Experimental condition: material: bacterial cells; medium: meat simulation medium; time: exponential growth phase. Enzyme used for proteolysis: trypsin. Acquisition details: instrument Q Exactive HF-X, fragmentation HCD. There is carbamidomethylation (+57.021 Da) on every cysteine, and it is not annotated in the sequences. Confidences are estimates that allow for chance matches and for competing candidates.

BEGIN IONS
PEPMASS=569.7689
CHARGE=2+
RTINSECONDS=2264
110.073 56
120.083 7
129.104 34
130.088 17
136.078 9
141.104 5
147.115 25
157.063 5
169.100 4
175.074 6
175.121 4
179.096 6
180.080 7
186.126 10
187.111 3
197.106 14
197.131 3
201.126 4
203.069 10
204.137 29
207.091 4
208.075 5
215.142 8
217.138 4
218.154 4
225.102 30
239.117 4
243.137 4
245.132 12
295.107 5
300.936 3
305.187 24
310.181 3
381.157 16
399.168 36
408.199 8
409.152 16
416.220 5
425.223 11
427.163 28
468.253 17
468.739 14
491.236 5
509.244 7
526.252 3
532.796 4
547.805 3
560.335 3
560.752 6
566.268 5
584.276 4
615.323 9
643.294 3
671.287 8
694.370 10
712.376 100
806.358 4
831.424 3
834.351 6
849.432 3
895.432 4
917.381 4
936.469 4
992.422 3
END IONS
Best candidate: SDSHPFYTGK
Assignment confidence: 0.99
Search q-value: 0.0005; Measured neutral mass: 1137.523 Da; Cleavage: one end was not made by the enzyme
Assignments: {"110.073": "imm. H", "120.083": "imm. F", "129.104": "y1-H2O", "130.088": "y1-NH3", "136.078": "imm. Y", "147.115": "y1", "175.074": "a2", "186.126": "y2-H2O", "187.111": "y2-NH3", "197.106": "internal SH-CO", "203.069": "b2", "204.137": "y2", "207.091": "internal SH-H2O", "217.138": "internal PF-CO", "225.102": "internal SH", "245.132": "internal PF", "305.187": "y3", "399.168": "a4", "408.199": "internal PFY", "409.152": "b4-H2O", "416.220": "y7-H2O 2+", "425.223": "y7 2+", "427.163": "b4", "468.253": "y4", "468.739": "y8 2+", "509.244": "internal PFYT", "526.252": "y9 2+", "566.268": "internal PFYTG", "615.323": "y5", "643.294": "a6", "671.287": "b6", "694.370": "y6-H2O", "712.376": "y6", "806.358": "a7", "831.424": "y7-H2O", "834.351": "b7", "849.432": "y7", "936.469": "y8", "992.422": "b9"}